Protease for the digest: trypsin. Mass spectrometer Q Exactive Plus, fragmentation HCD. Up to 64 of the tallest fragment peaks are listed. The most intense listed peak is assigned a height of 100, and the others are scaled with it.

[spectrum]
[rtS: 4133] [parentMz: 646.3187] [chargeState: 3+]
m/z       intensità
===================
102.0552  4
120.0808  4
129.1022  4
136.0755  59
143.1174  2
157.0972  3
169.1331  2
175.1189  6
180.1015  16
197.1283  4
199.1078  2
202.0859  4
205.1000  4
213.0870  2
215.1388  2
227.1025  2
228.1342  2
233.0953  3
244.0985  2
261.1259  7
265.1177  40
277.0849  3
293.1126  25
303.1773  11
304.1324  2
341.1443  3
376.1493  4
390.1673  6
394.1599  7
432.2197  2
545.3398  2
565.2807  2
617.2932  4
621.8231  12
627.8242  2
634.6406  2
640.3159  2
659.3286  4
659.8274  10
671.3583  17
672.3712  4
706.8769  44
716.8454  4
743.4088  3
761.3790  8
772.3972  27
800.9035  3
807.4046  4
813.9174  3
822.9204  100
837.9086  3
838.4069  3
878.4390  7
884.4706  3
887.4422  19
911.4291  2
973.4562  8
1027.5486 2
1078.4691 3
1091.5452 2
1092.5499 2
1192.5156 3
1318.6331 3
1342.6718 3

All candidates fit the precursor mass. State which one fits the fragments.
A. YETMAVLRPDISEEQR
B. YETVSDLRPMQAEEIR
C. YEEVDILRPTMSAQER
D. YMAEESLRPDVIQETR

A, that is, YETMAVLRPDISEEQR. b and y ions matched to peaks: 14 for A, 7 for B, 5 for C and 3 for D.

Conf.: 99%
Assigned peaks: [(175.1189, "y1 +R"), (303.1773, "y2 +Q"), (432.2197, "y3 +E"), (761.3790, "y6 +ISE"), (973.4562, "y8 +PD"), (565.2807, "y9^2 +R"), (621.8231, "y10^2 +L"), (671.3583, "y11^2 +V"), (706.8769, "y12^2 +A"), (772.3972, "y13^2 +M"), (822.9204, "y14^2 +T"), (887.4422, "y15^2 +E"), (293.1126, "b2 +YE"), (394.1599, "b3 +T"), (813.9174, "y14-H2O^2"), (878.4390, "y15-H2O^2"), (376.1493, "b3-H2O"), (265.1177, "a2"), (640.3159, "prec-H2O^3"), (205.1000, "int TM-CO"), (213.0870, "int PD"), (233.0953, "int TM"), (304.1324, "int TMA"), (102.0552, "imm. E"), (136.0755, "imm. Y")]